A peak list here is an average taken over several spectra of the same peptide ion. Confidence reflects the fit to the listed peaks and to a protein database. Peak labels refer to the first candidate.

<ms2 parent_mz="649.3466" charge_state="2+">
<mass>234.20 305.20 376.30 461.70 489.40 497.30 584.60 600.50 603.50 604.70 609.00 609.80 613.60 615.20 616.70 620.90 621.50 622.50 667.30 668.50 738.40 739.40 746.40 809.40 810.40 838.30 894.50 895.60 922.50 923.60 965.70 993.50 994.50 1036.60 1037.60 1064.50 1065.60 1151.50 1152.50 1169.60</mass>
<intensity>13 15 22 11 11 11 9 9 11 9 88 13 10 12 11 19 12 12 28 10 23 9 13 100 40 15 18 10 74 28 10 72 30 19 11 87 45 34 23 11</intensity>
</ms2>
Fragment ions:
| m/z | ion |
|---|---|
| 234.20 | y2 +SK |
| 305.20 | y3 +A |
| 376.30 | y4 +A |
| 489.40 | y5 +I |
| 746.40 | y8 +DAA |
| 667.30 | b6 |
| 738.40 | b7 +A |
| 809.40 | b8 +A |
| 922.50 | b9 +I |
| 461.70 | b9²⁺ |
| 993.50 | b10 +A |
| 497.30 | b10²⁺ |
| 1064.50 | b11 +A |
| 1151.50 | b12 +S |
| 1169.60 | y12-NH3 |
| 894.50 | a9 |
| 1036.60 | a11 |
| 739.40 | b7 iso1 |
| 810.40 | b8 iso1 |
| 923.60 | b9 iso1 |
| 994.50 | b10 iso1 |
| 1065.60 | b11 iso1 |
| 1152.50 | b12 iso1 |
Matches: {"Q[Gln->pyro-Glu]NAVRDAAIAASK": "almost certain, 99%"}
Mods: cyclisation to pyroglutamate on Q1
Chemical formula: C54H92N18O19
Cleavages seen: 8 of 12
Species: Schizosaccharomyces pombe

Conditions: The material is from Schizosaccharomyces pombe. Peptides were fragmented with CID. Expect fragment mass errors of up to 0.5 m/z.